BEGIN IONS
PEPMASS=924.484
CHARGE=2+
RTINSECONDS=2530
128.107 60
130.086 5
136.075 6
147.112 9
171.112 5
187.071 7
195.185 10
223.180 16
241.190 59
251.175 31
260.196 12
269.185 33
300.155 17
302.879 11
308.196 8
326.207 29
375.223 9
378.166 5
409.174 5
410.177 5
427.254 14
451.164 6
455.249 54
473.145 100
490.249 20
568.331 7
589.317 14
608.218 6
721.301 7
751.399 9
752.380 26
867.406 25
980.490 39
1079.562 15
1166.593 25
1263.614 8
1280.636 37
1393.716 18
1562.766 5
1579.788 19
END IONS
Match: (ac)-LLGEINSVIDYVDDIK, 0.80 / another sequence or form, 0.20
Neutral mass: 1846.953 Da
Ions assigned:
128.107,a(1)
130.086,y(1)-17
136.075,imm(Y)
147.112,y(1)
171.112,int LG
187.071,int GE
241.190,a(2)
251.175,b(2)-18
260.196,y(2)
269.185,b(2)
300.155,int LGE
308.196,b(3)-18
326.207,b(3)
375.223,y(3)
378.166,int DYV
427.254,a(4)
455.249,b(4)
490.249,y(4)
568.331,b(5)
589.317,y(5)
751.399,b(7)-18
752.380,y(6)
867.406,y(7)
980.490,y(8)
1079.562,y(9)
1166.593,y(10)
1263.614,y(11)-17
1280.636,y(11)
1393.716,y(12)
1562.766,y(14)-17
1579.788,y(14)

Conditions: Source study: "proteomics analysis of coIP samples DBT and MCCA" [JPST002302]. Sample: Mus musculus. Experimental condition: genotype: wild type; treatment: anti-MCCA antibody pull-down. Peptides were generated by digestion with trypsin. Data were collected with HCD fragmentation on Q Exactive.